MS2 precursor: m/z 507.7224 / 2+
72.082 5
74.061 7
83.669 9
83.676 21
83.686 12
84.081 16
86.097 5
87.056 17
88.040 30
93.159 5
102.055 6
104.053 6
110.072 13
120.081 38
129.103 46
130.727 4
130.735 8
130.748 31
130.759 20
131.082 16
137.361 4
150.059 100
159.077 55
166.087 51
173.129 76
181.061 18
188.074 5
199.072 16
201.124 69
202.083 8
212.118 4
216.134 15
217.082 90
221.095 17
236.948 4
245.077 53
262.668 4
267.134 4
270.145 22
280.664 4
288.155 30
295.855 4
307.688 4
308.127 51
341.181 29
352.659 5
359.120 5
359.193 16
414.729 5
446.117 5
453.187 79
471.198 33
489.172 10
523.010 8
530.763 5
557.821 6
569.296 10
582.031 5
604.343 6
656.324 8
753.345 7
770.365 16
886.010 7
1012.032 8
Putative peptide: DENSSKSTF (firm, 99%)
PTMs: none
Monoisotopic mass: 1013.4302 Da
Error: +0.1 ppm
Intensity explained: 28%
Backbone bonds with an ion: 5 of 8
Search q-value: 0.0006
Order not shown by the fragments: D1-E2, S5-S7
Peaks accounted for: 166.087 = y1; 267.134 = y2; 569.296 = y5; 656.324 = y6; 770.365 = y7; 245.077 = b2; 359.120 = b3; 753.345 = y7-NH3; 88.040 = a1; 217.082 = a2; 74.061 = Imm-T; 84.081 = Imm-K-NH3; 87.056 = Imm-N; 102.055 = Imm-E; 120.081 = Imm-F

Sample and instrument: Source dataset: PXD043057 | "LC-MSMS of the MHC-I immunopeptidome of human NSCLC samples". The biological source of the sample is Homo sapiens. Sample conditions: material: lung tumor tissue; clinical group: non-small cell lung carcinoma; extract: MHC class I immunoprecipitation (W6/32), eluted peptides. The peptides were not produced by a protease digestion step. Note that the instrument was orbitrap.